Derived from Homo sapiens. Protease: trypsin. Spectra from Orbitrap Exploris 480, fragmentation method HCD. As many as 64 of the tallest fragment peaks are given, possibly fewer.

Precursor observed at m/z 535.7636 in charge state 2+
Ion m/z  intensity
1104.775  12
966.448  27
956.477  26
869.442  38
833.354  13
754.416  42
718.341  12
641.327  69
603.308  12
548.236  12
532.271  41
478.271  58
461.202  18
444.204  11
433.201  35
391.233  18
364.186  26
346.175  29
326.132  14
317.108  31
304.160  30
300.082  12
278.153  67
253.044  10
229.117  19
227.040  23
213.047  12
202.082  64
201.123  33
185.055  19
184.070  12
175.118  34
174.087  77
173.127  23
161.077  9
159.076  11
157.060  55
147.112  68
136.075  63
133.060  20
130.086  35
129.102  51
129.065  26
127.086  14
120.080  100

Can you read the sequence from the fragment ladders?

Neutral precursor mass: 1069.513 Da, from m/z 535.7636 at charge 2+.

Here is the y series, read from the C-terminus and starting from water plus a proton (19.018):
y1 147.112: +128.094 = K
y2 278.153: +131.041 = M
y3 391.233: +113.080 = L/I
y4 478.271: +87.038 = S
y5 641.327: +163.056 = Y
y6 754.416: +113.089 = L/I
y7 869.442: +115.026 = D
y8 956.477: +87.035 = S
How far from the last y ion to MH+? 114.04 = N

Stepping through the b ions from the N-terminus, beginning from a proton (1.007):
b2 202.082: +201.075 = a gap (could be N + S, in either order)
b3 317.108: +115.026 = D

The sequence assigned to this spectrum is NSDLYSIMK, and its computed mass is 1069.511 Da. The masses do not tell L from I, so that choice is not read from the ladders.

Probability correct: 99%
Ions assigned:
  147.112 y1+
  278.153 y2+
  391.233 y3+
  478.271 y4+
  641.327 y5+
  754.416 y6+
  869.442 y7+
  956.477 y8+
  202.082 b2+
  317.108 b3+
  129.102 y1-H2O+
  130.086 y1-NH3+
  184.070 b2-H2O+
  185.055 b2-NH3+
  300.082 b3-NH3+
  174.087 a2+
  173.127 int. SI-CO
  201.123 int. SI
  229.117 int. DL
  346.175 int. LYS-H2O
  364.186 int. LYS
  136.075 imm Y